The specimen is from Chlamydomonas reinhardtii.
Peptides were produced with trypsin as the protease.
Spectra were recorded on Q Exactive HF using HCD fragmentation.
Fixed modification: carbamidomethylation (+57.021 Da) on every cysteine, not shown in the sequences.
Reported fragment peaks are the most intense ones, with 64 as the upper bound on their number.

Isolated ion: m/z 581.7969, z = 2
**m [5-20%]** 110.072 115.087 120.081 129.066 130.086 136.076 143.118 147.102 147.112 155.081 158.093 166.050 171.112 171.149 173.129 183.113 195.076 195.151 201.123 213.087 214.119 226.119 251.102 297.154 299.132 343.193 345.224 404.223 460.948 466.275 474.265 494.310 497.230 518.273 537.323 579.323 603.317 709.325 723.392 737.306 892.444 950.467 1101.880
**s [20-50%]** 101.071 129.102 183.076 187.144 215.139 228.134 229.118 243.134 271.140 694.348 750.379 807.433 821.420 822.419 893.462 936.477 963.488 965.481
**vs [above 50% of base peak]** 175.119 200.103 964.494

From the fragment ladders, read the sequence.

For the precursor at m/z 581.7969 in charge state 2+, the neutral mass is 1161.579 Da.

y series from the C-terminal end, starting value H2O + H+ (19.018):
y1 175.119: +156.101 = R
y3 345.224: +170.105 = a gap that may be A + V, or G + L/I (this step gives no order)
y4 474.265: +129.041 = E
y5 603.317: +129.052 = E
y6 750.379: +147.062 = F
y7 821.420: +71.041 = A
y8 892.444: +71.024 = A
y9 963.488: +71.044 = A
From: last y ion; to: whole peptide (MH+); difference: 199.10 = a gap that may be A + Q (this step gives no order)

b ions in order from the N-terminus, measured from a proton (1.007):
b2 200.103: +199.096 = a gap that may be A + Q (this step gives no order)
b3 271.140: +71.037 = A

These singly charged ions give only part of the sequence: {199.096}AAAFEE{170.105}R.

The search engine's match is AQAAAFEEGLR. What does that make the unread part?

AQ weighs 199.096, for the gap of 199.096.
GL weighs 170.106, for the gap of 170.105.
The peptide's calculated mass is 1161.578 Da.

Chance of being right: 99%
Peak assignments: Imm-Q 101.071 | Imm-F 120.081 | y(1)-17 158.093 | y(1) 175.119 | b(2)-17 183.076 | b(2) 200.103 | int AAA 214.119 | b(3) 271.140 | y(3) 345.224 | y(4) 474.265 | y(5) 603.317 | y(6) 750.379 | y(7) 821.420 | y(8) 892.444 | y(9) 963.488